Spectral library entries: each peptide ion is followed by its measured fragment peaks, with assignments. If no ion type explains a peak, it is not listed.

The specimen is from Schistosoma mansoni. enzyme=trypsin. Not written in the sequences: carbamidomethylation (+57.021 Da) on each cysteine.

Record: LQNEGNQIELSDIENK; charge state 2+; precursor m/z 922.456
129.102 54 y1-H2O
130.086 8 y1-NH3
147.112 18 y1
173.128 10 int. LS-CO
201.124 7 int. LS
225.123 33 b2-NH3
226.082 7 int. NE-H2O
242.150 70 b2
244.093 17 int. NE
244.130 8 y2-NH3
261.156 40 y2
301.114 9 int. NEG
356.193 13 b3
372.189 35 y3-H2O
390.199 24 y3
503.284 42 y4
705.339 80 y6
767.332 22 b7-NH3
818.425 65 y7
947.466 100 y8
1060.552 42 y9
1188.603 22 y10
1359.660 56 y12
1602.739 29 y14
Certainty: firm

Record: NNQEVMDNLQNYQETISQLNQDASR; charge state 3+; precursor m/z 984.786
212.066 3 b2-NH3
216.098 4 y4-NH3 2+
229.093 5 b2
230.078 2 int. DN
243.109 4 int. NQ
250.119 2 int. NY-CO
258.109 7 int. QE
262.151 5 y2
278.114 2 int. NY
292.129 4 int. YQ
333.188 15 y3
340.126 7 b3-NH3
356.193 2 int. NLQ
357.152 7 b3
357.177 3 int. QEV
372.151 2 int. NQE
406.173 4 int. QNY
448.215 9 y4
469.168 7 b4-NH3
471.222 2 int. NQEV
474.202 2 int. MDNL
486.195 15 b4
568.237 7 b5-NH3
576.275 7 y5
585.266 10 b5
673.292 3 y6-NH3
690.317 32 y6
699.278 4 b6-NH3
716.302 5 b6
803.401 28 y7
914.438 6 y8-NH3
931.459 17 y8
945.373 2 b8
1000.479 2 y9-H2O
1001.467 8 y9-NH3
1018.492 100 y9
1041.432 4 b9-NH3
1058.457 8 b9
1131.575 25 y10
1215.597 3 y11-NH3
1232.621 29 y11
1343.646 4 y12-H2O
1361.668 20 y12
1463.620 3 b12
1472.689 6 y13-NH3
1489.724 7 y13
1652.776 3 y14
1766.823 5 y15
Certainty: firm

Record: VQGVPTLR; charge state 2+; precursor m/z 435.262
70.065 18 imm P
72.081 100 imm V
84.045 4 imm Q-NH3
86.097 47 imm L/I
112.087 3 imm R-NH3
171.112 6 int. PT-CO
175.119 21 y1
181.097 3 int. PT-H2O
186.087 4 int. QG
187.144 4 int. TL-CO
197.128 2 int. VP
199.108 3 int. PT
200.139 2 a2
211.107 9 b2-NH3
215.139 3 int. TL
228.134 13 b2
267.145 2 b3-H2O
268.128 2 b3-NH3
271.176 4 y2-NH3
285.155 13 b3
288.202 2 y2
389.250 2 y3
468.291 1 y4-H2O
469.277 10 y4-NH3
486.303 37 y4
585.369 2 y5
642.394 29 y6
752.438 10 y7-H2O
753.424 4 y7-NH3
770.447 2 y7
Certainty: firm